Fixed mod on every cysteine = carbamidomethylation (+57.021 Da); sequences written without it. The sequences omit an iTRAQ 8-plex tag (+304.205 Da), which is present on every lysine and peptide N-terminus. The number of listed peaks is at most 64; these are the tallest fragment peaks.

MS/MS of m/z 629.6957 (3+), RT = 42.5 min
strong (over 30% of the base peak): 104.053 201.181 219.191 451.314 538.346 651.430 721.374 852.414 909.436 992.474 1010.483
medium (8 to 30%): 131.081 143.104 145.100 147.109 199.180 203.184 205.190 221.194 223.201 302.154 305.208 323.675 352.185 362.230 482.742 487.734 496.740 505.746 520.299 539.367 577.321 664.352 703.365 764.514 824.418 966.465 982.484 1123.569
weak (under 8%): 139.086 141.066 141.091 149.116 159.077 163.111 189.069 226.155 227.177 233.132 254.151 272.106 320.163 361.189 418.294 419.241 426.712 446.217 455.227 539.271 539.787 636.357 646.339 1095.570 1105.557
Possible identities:
* GGTGSGMGTLLISK - near certain, 99%
Modifications: only the fixed ones; Formula: C67[13C]14H143N21[15N]2O25S; Theoretical neutral mass: 1886.0757 Da; Precursor mass error: -5.5 ppm; Share of listed intensity explained: 62%; Bond coverage: 12 of 13; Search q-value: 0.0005; Measured neutral mass: 1886.065 Da; Order not fixed by the main ion series: G2-T3
Peak identities: {"immonium M": 104.053, "int(GT-CO)": 131.081, "int(GT-H2O)": 141.066, "int(GT)": 159.077, "int(GM)": 189.069, "cleaved tag": 305.208, "b1": 362.230, "y1": 451.314, "b3": 520.299, "y2": 538.346, "b4": 577.321, "a5": 636.357, "b5-H2O": 646.339, "y3": 651.430, "b5": 664.352, "b6-H2O": 703.365, "b6": 721.374, "y4": 764.514, "a7": 824.418, "b7": 852.414, "b8": 909.436, "a9": 982.484, "b9-H2O": 992.474, "b9": 1010.483, "a10": 1095.570, "b10-H2O": 1105.557, "b10": 1123.569}

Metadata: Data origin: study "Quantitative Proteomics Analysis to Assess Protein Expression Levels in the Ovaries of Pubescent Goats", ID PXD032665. Material from Capra hircus was analysed. Recorded for this sample: strain: Anhui white goat; material: ovary; itraq mix: prepubertal and pubertal ovaries. The sample was digested using trypsin. What were the spectra measured on? Q Exactive HF.